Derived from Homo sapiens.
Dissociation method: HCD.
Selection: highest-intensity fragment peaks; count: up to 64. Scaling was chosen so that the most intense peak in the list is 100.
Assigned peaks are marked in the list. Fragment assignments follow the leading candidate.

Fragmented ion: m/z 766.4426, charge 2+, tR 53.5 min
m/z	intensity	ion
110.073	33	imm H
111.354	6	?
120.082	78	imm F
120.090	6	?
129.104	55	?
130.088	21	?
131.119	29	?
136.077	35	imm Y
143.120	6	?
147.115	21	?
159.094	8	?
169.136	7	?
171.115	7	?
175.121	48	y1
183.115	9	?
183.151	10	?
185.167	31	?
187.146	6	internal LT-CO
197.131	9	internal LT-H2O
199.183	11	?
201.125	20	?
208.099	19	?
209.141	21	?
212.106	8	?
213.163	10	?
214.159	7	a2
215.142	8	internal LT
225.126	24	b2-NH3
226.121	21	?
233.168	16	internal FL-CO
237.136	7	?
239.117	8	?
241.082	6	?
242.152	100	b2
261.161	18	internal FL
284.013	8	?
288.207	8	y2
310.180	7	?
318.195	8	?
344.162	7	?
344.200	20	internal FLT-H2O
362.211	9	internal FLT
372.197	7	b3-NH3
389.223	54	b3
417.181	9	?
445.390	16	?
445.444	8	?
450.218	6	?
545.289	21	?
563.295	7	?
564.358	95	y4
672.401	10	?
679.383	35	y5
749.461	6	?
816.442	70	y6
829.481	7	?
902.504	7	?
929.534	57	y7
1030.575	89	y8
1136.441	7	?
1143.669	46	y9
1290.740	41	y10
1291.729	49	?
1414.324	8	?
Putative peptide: LQFLTLHDYLLR, 99%
Precursor error: +9.7 ppm; Backbone bonds with an ion: 9 of 11; Organism: Homo sapiens; Residues whose order the peaks leave open: L1-Q2, Y9-L10